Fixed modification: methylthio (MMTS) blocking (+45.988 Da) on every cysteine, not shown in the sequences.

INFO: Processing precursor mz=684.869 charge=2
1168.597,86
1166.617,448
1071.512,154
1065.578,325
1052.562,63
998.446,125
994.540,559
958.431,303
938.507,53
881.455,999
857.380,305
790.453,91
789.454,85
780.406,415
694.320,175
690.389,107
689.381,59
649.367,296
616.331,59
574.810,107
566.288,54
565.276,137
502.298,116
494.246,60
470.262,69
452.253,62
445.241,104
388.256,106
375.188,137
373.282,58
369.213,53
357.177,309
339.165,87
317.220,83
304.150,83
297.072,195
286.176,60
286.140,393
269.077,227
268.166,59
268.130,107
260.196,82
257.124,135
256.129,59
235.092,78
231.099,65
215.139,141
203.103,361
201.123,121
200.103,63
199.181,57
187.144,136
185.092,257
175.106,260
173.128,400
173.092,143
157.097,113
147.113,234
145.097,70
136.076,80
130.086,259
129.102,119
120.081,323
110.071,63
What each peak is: 147.113 is y1 +K | 260.196 is y2 +I | 317.220 is y3 +G | 388.256 is y4 +A | 502.298 is y5 +N | 649.367 is y6 +F | 780.406 is y7 +M | 881.455 is y8 +T | 994.540 is y9 +L | 1065.578 is y10 +A | 1166.617 is y11 +T | 203.103 is b2 +TT | 304.150 is b3 +T | 375.188 is b4 +A | 129.102 is y1-H2O | 130.086 is y1-NH3 | 574.810 is y11-H2O++ | 185.092 is b2-H2O | 286.140 is b3-H2O | 357.177 is b4-H2O | 470.262 is b5-H2O | 175.106 is a2 | 145.097 is internal-TA-CO | 173.092 is internal-TA | 187.144 is internal-LT-CO | 215.139 is internal-LT | 268.166 is internal-TAL-H2O | 286.176 is internal-TAL | 120.081 is imm. F
Likeliest peptide: TTTALTMFNAGIK (prob. 99%)
Modified residues: none; Theoretical neutral mass: 1367.7119 Da; Share of listed intensity explained: 63%; Bond coverage: 11 of 12; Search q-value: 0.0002; Taxon: Rattus norvegicus; Precursor neutral mass: 1367.723 Da; Order not shown by the fragments: none
Probably mixed in: FCLTYEASMTR [z=2] - 297.072 is b2 | 565.276 is y5 | 694.320 is y6 | 857.380 is y7 | 958.431 is y8 | 1071.512 is y9

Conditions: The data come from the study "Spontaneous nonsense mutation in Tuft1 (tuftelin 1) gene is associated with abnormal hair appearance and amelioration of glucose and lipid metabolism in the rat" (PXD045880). Sample organism: Rattus norvegicus. The sample: strain: BXH6 recombinant inbred; material: liver; genotype: wild type. Digestion of the proteins employed trypsin. Acquisition: HCD on Orbitrap Exploris 480.